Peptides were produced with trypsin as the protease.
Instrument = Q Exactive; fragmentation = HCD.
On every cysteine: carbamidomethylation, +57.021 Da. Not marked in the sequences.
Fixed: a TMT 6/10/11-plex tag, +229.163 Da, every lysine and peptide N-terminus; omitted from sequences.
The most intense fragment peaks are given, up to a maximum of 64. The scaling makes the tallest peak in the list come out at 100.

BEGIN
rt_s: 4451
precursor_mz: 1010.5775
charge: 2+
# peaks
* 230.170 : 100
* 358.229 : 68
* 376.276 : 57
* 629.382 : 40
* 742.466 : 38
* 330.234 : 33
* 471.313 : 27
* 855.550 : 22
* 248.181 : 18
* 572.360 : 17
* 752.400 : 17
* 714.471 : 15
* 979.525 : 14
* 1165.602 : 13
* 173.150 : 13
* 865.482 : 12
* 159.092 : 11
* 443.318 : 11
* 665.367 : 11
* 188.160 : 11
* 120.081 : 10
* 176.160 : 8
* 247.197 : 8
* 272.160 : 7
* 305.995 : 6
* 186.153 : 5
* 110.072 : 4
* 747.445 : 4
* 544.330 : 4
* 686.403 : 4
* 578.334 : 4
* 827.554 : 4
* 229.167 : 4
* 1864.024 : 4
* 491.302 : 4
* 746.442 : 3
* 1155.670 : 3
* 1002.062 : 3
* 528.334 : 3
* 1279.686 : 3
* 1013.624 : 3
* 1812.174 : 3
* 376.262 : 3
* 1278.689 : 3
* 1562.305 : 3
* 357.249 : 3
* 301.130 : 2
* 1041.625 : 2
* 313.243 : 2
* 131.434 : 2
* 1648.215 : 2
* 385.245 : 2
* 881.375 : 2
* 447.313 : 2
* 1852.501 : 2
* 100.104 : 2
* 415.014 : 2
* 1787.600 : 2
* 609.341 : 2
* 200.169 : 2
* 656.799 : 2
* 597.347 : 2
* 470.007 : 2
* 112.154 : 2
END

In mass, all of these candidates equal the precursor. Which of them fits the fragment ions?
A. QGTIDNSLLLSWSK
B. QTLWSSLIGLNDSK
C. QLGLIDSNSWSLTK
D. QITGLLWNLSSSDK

QITGLLWNLSSSDK, labeled D. Totals of matched b and y ions: 3 for A, 4 for B, 4 for C and 17 for D.

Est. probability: 99%
Fragment matches: 376.276: y1, 491.302: y2, 578.334: y3, 665.367: y4, 752.400: y5, 865.482: y6, 979.525: y7, 1165.602: y8, 1278.689: y9, 358.229: b1, 471.313: b2, 572.360: b3, 629.382: b4, 742.466: b5, 855.550: b6, 1041.625: b7, 1155.670: b8, 330.234: a1, 443.318: a2, 714.471: a5, 827.554: a6, 1002.062: p-NH3++, 272.160: internal ITG, 301.130: internal WN, 385.245: internal ITGL, 159.092: immonium W, 230.170: whole tag, 1279.686: y9 iso1